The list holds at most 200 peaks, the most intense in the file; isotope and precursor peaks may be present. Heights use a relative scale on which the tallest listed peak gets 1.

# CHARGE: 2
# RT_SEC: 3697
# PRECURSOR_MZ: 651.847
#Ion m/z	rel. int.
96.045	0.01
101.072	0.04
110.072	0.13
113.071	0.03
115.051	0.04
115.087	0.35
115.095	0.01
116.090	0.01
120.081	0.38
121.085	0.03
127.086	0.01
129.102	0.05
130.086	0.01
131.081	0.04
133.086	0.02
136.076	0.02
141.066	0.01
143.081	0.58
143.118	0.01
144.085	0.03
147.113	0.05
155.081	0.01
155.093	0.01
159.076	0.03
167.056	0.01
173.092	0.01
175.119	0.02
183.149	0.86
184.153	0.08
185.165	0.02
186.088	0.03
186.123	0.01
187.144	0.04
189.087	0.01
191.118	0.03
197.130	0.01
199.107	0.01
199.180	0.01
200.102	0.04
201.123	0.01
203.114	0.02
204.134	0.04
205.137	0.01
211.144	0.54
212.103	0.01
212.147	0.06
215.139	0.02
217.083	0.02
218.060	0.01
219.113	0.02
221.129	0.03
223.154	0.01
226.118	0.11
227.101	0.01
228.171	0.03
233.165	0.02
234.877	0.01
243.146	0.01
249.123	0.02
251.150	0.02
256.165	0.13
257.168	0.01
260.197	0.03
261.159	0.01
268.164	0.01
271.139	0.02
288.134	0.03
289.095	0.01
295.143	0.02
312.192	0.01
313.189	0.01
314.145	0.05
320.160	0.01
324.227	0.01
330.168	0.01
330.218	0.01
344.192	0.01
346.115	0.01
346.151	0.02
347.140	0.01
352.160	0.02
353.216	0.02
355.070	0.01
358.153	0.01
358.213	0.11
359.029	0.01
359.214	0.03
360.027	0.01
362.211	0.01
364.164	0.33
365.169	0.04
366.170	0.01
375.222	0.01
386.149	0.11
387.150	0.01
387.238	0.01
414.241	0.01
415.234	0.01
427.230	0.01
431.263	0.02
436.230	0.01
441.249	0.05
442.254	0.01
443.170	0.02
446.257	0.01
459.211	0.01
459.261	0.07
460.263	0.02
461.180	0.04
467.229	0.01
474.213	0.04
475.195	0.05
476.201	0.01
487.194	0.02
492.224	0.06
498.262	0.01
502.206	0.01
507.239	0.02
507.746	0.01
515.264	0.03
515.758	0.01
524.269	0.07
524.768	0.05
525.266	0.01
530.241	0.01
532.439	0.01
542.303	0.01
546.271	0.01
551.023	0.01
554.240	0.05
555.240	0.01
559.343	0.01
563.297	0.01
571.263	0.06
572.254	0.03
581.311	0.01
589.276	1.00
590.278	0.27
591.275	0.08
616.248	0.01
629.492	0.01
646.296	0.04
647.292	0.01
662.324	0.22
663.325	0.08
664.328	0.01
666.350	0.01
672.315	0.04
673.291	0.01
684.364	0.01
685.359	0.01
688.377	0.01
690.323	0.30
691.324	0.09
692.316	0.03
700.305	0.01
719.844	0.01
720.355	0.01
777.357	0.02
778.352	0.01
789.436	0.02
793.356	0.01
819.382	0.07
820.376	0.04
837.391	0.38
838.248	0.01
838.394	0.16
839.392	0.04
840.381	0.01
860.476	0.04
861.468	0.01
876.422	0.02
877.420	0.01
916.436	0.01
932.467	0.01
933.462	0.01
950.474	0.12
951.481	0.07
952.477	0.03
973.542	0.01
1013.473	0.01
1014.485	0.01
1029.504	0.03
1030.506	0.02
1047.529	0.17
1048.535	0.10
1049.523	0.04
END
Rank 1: (+43.01)-VIPLFTPQC(+57.02)GK
Estimated confidence: almost certain, 99%
Alternative assignments: none
Formula: C59H95N15O16S
Monoisotopic mass: 1301.6802 Da
Backbone bonds with an ion: 10 of 10
Measured neutral mass: 1301.679 Da
Residues the ladder does not order: none
What each peak is: y5 at 589.28, int(IP-CO) at 183.15, b1 at 143.08, int(IP) at 211.14, y7 at 837.39, imm(F) at 120.08, a1 at 115.09, y3 at 364.16, y6 at 690.32, y5 isotope at 590.28, y9 at 1047.53, y7 isotope at 838.39, b2 at 256.17, y8 at 950.47, int(PLF) at 358.21, int(PQC(+57.02)) at 386.15, int(PQ) at 226.12, y9 isotope at 1048.54, y6 isotope at 691.32, int(IP-CO) isotope at 184.15, y9²⁺ at 524.27, y7-H2O at 819.38, int(PLFT) at 459.26, y8 isotope at 951.48, int(IP) isotope at 212.15, y4 at 492.22, y1-H2O at 129.10, y4-NH3 at 475.20, y1 at 147.11, y9²⁺ isotope at 524.77, y4-H2O at 474.21, y2 at 204.13, y7 2nd isotope at 839.39, y6-H2O at 672.32, y3 isotope at 365.17, imm(Q) at 101.07, a2 at 228.17, b1 isotope at 144.09, imm(F) isotope at 121.09, int(FT-CO) at 221.13, y5-NH3 at 572.25, int(PLF) isotope at 359.21, y8 2nd isotope at 952.48, y9-H2O²⁺ at 515.26, int(FT) at 249.12, b3 at 353.22, int(TPQC(+57.02)) at 487.19, int(PQC(+57.02)G) at 443.17, y5²⁺ at 295.14, int(PLFT) isotope at 460.26, int(LF-CO) at 233.17, y3-H2O at 346.15, b2 isotope at 257.17, y1-NH3 at 130.09, y8-NH3²⁺ at 467.23, int(PQC(+57.02)) isotope at 387.15, int(LF) at 261.16, y3-NH3 at 347.14, a1 isotope at 116.09, y6-NH3 at 673.29, y9-NH3²⁺ at 515.76, y8-H2O at 932.47, y2-H2O at 186.12, y9²⁺ 2nd isotope at 525.27, int(QC(+57.02)) at 289.10, y4-NH3 isotope at 476.20, y2 isotope at 205.14, int(QC(+57.02)G) at 346.12, int(TP) at 199.11, int(C(+57.02)G) at 218.06, y3 2nd isotope at 366.17, int(IPL) at 324.23

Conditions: Material from Homo sapiens was analysed. Pilot study comparing proteomics quantification strategies (label-free, tandem mass tag labelling and data-independent acquisition) on lung squamous cell carcinomas and adjacent lung tissues. This dataset is the label-free arm: four tumour and four adjacent non-tumour tissue samples, each split into 12 basic reversed-phase fractions and injected in duplicate. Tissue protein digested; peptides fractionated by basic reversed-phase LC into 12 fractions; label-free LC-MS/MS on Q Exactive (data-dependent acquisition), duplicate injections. Recorded for this sample: material: lung tissue; clinical group: adjacent non-tumor lung; method: label-free LC-MS/MS, Q Exactive, basic reversed-phase fractionation; fraction: bRPLC fraction 12. The sample was digested using trypsin. Fragmentation was carried out by HCD.